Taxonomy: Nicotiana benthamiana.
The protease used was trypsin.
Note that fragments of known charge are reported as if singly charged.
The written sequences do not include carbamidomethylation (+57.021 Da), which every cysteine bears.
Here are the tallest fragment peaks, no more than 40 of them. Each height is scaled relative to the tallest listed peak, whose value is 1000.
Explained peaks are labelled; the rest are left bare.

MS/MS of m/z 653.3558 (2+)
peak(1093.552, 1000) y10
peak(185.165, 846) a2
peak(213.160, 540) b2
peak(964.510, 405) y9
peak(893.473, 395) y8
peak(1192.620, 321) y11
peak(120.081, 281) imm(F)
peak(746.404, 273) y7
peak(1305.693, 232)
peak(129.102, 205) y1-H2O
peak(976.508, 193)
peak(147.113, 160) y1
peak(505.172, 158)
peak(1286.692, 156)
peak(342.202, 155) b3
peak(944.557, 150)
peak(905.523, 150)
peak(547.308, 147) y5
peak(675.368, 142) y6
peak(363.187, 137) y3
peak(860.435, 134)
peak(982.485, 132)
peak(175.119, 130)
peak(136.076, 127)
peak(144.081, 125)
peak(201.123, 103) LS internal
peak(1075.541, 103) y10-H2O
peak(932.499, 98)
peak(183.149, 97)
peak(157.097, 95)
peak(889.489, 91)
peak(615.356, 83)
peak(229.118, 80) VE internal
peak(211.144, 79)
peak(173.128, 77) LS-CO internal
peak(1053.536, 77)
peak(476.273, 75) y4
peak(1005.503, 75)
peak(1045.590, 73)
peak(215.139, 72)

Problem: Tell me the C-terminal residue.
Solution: Lysine, written K.

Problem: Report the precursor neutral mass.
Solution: Computed: 1304.697 Da. Method: (m/z − 1.00728) × 2.

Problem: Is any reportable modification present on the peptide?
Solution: None to report.

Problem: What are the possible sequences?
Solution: IVEAFAQALSEK
Probability correct: 99%
Other possibilities: none in contention

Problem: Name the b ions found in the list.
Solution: b2 and b3.

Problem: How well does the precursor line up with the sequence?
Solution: From the calculated m/z, 653.3561, an error of -0.4 ppm follows.

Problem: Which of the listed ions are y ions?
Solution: y1, y3, y4, y5, y6, y7, y8, y9, y10 and y11.

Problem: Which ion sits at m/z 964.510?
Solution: What appears at m/z 964.510 is y9, namely the last 9 residues (AFAQALSEK), charge 1+.